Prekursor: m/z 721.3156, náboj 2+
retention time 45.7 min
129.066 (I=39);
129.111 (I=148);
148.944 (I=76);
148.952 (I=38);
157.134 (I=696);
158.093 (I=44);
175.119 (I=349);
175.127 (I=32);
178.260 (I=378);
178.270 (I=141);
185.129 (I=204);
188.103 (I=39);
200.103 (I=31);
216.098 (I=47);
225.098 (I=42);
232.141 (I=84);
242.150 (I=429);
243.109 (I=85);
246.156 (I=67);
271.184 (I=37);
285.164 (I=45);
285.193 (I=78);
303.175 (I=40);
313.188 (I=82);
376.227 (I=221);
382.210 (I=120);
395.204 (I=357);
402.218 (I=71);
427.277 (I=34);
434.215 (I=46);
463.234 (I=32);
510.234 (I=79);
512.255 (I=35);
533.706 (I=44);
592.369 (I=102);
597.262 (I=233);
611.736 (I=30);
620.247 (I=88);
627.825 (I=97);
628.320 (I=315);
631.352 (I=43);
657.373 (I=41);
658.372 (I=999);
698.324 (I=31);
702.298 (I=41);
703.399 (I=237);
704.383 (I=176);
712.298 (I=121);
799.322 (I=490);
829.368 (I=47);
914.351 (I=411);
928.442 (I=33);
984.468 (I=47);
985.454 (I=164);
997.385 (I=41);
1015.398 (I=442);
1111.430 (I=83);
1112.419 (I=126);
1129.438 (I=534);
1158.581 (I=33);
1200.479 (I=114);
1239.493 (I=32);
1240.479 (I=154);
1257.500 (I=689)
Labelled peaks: y1 (175.119); y2 (232.141); y3 (395.204); y4 (510.234); y5 (597.262); y6 (712.298); y7 (799.322); y8 (914.351); y9 (1015.398); y10 (1129.438); y11 (1200.479); y12 (1257.500); b2 (185.129); b3 (242.150); b4 (313.188); y1-NH3 (158.093); y9-H2O (997.385); y10-H2O (1111.430); y10-NH3 (1112.419); y12-H2O (1239.493); y12-NH3 (1240.479); y12-H2O^2 (620.247); a2 (157.134); a4 (285.193); internal GA (129.066); internal NT-CO (188.103); internal NT (216.098); internal GAN (243.109)
Call: AIGANTDSDSDYGR
Reliability: 0.99
Lower-ranked matches: none found
Modified residues: none
Elemental formula: C57H88N18O26
Calculated monoisotopic mass: 1440.6117 Da
Matched intensity: 60%
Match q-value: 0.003
Taxon: Rhizobium etli
Neutral mass: 1440.617 Da
Residues the ladder does not order: A1-I2

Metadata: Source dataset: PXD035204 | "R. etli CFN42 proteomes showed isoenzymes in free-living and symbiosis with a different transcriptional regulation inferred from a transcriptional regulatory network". The material is from Rhizobium etli CFN 42. Sample conditions: strain: CFN42; material: free-living cells; setting: free-living culture; time: 6 h growth; medium: minimal medium with ammonium chloride and succinate. The protein sample was treated with trypsin for digestion. Fragmentation by HCD; spectra measured on LTQ.